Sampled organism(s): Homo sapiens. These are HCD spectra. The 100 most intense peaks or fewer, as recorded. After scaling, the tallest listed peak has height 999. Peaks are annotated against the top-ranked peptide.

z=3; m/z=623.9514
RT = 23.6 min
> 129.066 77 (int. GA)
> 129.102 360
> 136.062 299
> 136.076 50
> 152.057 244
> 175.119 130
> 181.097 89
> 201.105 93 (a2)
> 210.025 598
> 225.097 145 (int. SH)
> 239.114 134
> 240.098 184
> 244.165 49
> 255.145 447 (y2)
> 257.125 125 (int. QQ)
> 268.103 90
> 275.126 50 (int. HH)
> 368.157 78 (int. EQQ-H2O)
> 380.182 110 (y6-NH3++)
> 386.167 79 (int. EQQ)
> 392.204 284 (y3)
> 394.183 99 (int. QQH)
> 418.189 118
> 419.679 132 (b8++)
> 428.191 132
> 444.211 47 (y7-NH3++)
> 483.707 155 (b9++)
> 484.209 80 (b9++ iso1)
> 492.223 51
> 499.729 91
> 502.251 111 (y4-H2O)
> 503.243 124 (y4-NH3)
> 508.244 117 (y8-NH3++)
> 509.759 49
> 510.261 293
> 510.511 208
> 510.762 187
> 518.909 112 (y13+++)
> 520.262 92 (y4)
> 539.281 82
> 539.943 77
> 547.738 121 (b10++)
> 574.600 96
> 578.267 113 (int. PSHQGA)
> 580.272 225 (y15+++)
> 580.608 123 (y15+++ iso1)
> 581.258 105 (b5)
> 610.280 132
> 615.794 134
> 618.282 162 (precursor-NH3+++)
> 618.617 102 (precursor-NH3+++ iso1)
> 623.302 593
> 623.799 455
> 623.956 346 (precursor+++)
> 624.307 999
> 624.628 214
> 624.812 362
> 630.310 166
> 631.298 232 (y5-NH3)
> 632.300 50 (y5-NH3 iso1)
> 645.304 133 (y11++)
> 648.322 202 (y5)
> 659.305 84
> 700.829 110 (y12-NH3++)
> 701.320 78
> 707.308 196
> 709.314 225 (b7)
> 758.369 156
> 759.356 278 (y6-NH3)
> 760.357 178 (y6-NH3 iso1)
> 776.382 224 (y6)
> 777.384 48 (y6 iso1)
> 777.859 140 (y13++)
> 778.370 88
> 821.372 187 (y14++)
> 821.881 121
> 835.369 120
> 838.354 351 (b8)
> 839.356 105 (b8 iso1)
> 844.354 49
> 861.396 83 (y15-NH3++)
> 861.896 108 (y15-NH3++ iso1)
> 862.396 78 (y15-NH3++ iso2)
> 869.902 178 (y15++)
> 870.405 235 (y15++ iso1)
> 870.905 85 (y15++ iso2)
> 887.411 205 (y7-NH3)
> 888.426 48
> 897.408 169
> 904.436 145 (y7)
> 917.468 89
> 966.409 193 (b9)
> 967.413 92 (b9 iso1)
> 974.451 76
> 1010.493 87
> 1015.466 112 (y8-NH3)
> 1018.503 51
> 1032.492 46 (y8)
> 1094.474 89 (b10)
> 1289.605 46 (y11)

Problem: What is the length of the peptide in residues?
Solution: The peptide has 16 residues.

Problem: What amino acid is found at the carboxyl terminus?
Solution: Valine, i.e. V.

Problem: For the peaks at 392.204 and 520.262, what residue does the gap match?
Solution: For a gap of 128.058, the match is glutamine (Q), with residue mass 128.059.

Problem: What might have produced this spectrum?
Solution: {"MPSHQGAEQQQQQHHV": "99%"}